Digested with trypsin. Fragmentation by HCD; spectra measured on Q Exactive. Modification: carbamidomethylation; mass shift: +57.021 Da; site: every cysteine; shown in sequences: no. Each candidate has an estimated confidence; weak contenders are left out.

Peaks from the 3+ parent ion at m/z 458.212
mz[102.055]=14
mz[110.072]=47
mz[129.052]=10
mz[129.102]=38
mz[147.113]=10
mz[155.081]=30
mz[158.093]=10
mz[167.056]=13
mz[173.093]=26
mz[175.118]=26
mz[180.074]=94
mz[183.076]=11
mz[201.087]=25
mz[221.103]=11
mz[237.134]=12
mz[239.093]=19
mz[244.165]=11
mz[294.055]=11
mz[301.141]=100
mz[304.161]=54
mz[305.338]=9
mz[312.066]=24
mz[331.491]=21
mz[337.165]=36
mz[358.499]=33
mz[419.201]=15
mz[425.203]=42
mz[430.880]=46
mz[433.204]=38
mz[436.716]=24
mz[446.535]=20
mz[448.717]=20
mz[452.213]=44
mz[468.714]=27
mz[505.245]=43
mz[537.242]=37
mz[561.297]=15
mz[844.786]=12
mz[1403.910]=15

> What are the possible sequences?
EAVHM(ox)NNKEER - 99%

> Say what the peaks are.
mz,ion
102.055,a1
110.072,imm(H)
158.093,y1-NH3
173.093,a2
175.118,y1
183.076,b2-H2O
201.087,b2
304.161,y2
358.499,y8+++
419.201,b4-H2O
433.204,y3
436.716,y7-CH4SO++
452.213,precursor-H2O+++
468.714,y7++
505.245,y8-CH4SO++
537.242,y8++
561.297,y4